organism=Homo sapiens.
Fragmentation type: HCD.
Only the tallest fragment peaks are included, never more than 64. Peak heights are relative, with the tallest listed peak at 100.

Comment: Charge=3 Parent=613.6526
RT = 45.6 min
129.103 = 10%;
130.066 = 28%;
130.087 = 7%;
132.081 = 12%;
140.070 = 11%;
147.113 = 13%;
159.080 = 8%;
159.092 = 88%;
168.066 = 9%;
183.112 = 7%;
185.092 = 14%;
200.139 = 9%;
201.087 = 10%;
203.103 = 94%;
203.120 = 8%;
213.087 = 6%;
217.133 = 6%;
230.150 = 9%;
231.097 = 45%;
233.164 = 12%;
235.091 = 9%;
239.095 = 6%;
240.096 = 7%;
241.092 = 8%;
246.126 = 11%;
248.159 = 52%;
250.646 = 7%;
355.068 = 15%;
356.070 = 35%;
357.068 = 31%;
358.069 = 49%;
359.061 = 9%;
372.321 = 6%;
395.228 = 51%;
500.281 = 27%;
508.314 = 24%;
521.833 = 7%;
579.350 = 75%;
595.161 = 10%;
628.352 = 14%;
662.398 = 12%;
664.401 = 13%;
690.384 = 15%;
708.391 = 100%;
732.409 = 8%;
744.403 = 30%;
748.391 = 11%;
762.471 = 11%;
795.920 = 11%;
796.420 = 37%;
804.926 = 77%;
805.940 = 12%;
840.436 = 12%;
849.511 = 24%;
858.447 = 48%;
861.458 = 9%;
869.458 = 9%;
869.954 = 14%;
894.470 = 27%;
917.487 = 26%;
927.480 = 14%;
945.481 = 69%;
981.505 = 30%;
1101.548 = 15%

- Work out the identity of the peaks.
  y1 +K 147.11; y2 +T 248.16; y3 +F 395.23; y4 +L 508.31; y5 +A 579.35; y6 +E 708.39; y7 +W 894.47; y8 +S 981.51; y12^2+ 748.39; y13^2+ +L 804.93; y14^2+ +E 869.46; b2 +TE 231.10; b4 +LR 500.28; b4^2+ 250.65; b6 +PF 744.40; b7 +N 858.45; b8 +S 945.48; y1-H2O 129.10; y1-NH3 130.09; y2-H2O 230.15; y6-H2O 690.38; y13-H2O^2+ 795.92; y13-NH3^2+ 796.42; b2-H2O 213.09; b7-H2O 840.44; b8-H2O 927.48; a2 203.10; a8 917.49; internal-EA 201.09; immonium W 159.09; y14^2+ isotope 869.95

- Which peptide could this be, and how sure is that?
  TELRPFNSWEALFTK (0.99)

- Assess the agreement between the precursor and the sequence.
  m/z (calc) = 613.6527; error = -0.2 ppm.

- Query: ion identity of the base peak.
  You are looking at y6 at m/z 708.391, which corresponds to the last 6 residues (EALFTK), charge 1+.